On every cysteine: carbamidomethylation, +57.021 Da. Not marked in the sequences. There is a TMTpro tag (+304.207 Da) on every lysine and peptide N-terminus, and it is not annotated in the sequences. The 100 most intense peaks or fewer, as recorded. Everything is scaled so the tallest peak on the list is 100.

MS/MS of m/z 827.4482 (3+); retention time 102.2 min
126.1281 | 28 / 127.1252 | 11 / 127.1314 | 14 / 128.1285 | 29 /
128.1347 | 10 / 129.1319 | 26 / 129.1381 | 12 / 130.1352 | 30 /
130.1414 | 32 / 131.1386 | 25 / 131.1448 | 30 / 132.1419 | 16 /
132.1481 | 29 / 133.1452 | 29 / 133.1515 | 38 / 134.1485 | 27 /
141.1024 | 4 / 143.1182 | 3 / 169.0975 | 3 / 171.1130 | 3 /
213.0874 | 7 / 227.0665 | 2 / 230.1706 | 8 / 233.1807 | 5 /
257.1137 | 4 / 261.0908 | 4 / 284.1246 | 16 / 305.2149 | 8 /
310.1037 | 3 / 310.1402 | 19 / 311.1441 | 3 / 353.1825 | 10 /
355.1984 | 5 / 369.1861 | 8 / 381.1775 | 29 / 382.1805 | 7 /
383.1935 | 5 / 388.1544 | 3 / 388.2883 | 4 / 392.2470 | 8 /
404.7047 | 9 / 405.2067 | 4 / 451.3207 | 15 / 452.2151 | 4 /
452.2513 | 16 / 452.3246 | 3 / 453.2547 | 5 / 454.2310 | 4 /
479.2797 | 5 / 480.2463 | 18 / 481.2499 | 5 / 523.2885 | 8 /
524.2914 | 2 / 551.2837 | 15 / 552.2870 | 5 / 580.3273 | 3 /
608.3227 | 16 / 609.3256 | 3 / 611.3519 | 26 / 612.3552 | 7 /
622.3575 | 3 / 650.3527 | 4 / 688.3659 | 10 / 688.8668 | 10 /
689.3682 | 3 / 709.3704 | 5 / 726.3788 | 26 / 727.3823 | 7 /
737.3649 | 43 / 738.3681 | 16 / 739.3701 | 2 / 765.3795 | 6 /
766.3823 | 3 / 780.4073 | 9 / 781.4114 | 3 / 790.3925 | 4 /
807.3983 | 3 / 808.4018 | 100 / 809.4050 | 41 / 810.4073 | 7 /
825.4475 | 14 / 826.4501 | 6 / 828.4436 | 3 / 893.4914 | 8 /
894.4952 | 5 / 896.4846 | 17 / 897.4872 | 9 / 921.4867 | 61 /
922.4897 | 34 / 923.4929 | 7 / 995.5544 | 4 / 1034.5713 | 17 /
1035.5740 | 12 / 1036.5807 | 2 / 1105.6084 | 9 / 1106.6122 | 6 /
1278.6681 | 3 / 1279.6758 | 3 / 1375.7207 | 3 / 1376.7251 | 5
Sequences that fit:
#1 SSEEALIAPPDAVAVDCK - confident
Mods: only the fixed ones | Calculated monoisotopic mass: 2479.3125 Da | Explained intensity: 90% | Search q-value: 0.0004 | Measured neutral mass: 2479.323 Da
Peak annotations: 126.1281: reporter ion, 127.1252: reporter ion, 127.1314: reporter ion, 128.1285: reporter ion, 128.1347: reporter ion, 129.1319: reporter ion, 129.1381: reporter ion, 130.1352: reporter ion, 130.1414: reporter ion, 131.1386: reporter ion, 131.1448: reporter ion, 132.1419: reporter ion, 132.1481: reporter ion, 133.1452: reporter ion, 133.1515: reporter ion, 134.1485: reporter ion, 141.1024: internal AP-28, 143.1182: internal AV-28, 169.0975: internal AP, 171.1130: internal AV, 213.0874: internal PD, 284.1246: internal PDA, 305.2149: whole tag, 310.1402: internal PPD, 311.1441: internal PPD M+1, 381.1775: internal APPD, 382.1805: internal APPD M+1, 383.1935: internal PDAV, 392.2470: b1, 451.3207: y1, 452.3246: y1 M+1, 454.2310: internal PDAVA, 479.2797: b2, 480.2463: internal PPDAV, 481.2499: internal PPDAV M+1, 551.2837: internal PPDAVA, 552.2870: internal PPDAVA M+1, 580.3273: a3, 608.3227: b3, 609.3256: b3 M+1, 611.3519: y2, 612.3552: y2 M+1, 688.3659: y10(2+), 688.8668: y10(2+) M+1, 689.3682: y10(2+) M+2, 709.3704: a4, 726.3788: y3, 727.3823: y3 M+1, 737.3649: b4, 738.3681: b4 M+1, 739.3701: b4 M+2, 780.4073: a5, 781.4114: a5 M+1, 790.3925: b5-18, 808.4018: b5, 809.4050: b5 M+1, 810.4073: b5 M+2, 825.4475: y4, 826.4501: y4 M+1, 893.4914: a6, 894.4952: a6 M+1, 896.4846: y5, 897.4872: y5 M+1, 921.4867: b6, 922.4897: b6 M+1, 923.4929: b6 M+2, 995.5544: y6, 1034.5713: b7, 1035.5740: b7 M+1, 1036.5807: b7 M+2, 1105.6084: b8, 1106.6122: b8 M+1, 1278.6681: y9, 1279.6758: y9 M+1, 1375.7207: y10

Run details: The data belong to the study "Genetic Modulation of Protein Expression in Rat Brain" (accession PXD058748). The biological source of the sample is Rattus norvegicus. The protein sample was treated with trypsin for digestion. Fragmentation was carried out by HCD, with Orbitrap Fusion as the instrument.